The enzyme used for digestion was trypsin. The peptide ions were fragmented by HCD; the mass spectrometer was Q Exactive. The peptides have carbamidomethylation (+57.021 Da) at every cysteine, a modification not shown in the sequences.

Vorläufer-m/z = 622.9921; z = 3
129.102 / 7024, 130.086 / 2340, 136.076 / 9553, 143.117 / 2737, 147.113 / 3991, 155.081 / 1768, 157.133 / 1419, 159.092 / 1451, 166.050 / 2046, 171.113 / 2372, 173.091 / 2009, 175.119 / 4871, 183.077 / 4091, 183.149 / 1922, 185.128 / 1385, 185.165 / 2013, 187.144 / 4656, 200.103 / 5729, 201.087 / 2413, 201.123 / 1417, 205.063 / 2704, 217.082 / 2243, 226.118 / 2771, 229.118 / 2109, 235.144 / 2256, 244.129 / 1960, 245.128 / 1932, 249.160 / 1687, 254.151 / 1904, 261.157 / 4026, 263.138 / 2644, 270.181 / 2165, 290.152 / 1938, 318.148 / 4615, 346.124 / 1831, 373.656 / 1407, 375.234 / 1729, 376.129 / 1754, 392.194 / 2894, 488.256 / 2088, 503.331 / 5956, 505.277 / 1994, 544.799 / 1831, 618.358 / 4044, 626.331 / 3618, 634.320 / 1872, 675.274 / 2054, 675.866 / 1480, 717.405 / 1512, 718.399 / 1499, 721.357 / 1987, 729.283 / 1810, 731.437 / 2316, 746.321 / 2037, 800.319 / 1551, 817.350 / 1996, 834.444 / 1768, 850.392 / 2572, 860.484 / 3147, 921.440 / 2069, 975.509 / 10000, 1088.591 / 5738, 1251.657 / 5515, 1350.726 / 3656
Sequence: AQM[Oxidation]GIVYIDEIDKISR
Posterior probability: 0.99
Mods: oxidation on M3
Molecular formula: C81H135N21O27S
Monoisotopic mass: 1865.9557 Da
Mass error: -0.7 ppm
Explained intensity: 57%
Stretches of unproven order: A1-Q2, M3-I5, I14-S15
Labelled peaks:
129.102 / 7024 "none", 130.086 / 2340 "none", 136.076 / 9553 "imm. Y", 143.117 / 2737 "int. GI-CO", 147.113 / 3991 "none", 155.081 / 1768 "none", 157.133 / 1419 "none", 159.092 / 1451 "none", 166.050 / 2046 "none", 171.113 / 2372 "int. GI", 173.091 / 2009 "none", 175.119 / 4871 "y1", 183.077 / 4091 "b2-NH3", 183.149 / 1922 "none", 185.128 / 1385 "none", 185.165 / 2013 "none", 187.144 / 4656 "none", 200.103 / 5729 "b2", 201.087 / 2413 "none", 201.123 / 1417 "int. IS", 205.063 / 2704 "int. M[Oxidation]G", 217.082 / 2243 "none", 226.118 / 2771 "none", 229.118 / 2109 "int. ID", 235.144 / 2256 "int. VY-CO", 244.129 / 1960 "int. DK", 245.128 / 1932 "y2-NH3", 249.160 / 1687 "none", 254.151 / 1904 "none", 261.157 / 4026 "none", 263.138 / 2644 "int. VY", 270.181 / 2165 "int. GIV", 290.152 / 1938 "none", 318.148 / 4615 "int. M[Oxidation]GI", 346.124 / 1831 "none", 373.656 / 1407 "none", 375.234 / 1729 "y3", 376.129 / 1754 "none", 392.194 / 2894 "none", 488.256 / 2088 "y8²⁺", 503.331 / 5956 "y4", 505.277 / 1994 "none", 544.799 / 1831 "y9²⁺", 618.358 / 4044 "y5", 626.331 / 3618 "y10²⁺", 634.320 / 1872 "none", 675.274 / 2054 "none", 675.866 / 1480 "y11²⁺", 717.405 / 1512 "none", 718.399 / 1499 "none", 721.357 / 1987 "none", 729.283 / 1810 "none", 731.437 / 2316 "y6", 746.321 / 2037 "none", 800.319 / 1551 "none", 817.350 / 1996 "none", 834.444 / 1768 "y14²⁺", 850.392 / 2572 "none", 860.484 / 3147 "y7", 921.440 / 2069 "none", 975.509 / 10000 "y8", 1088.591 / 5738 "y9", 1251.657 / 5515 "y10", 1350.726 / 3656 "y11"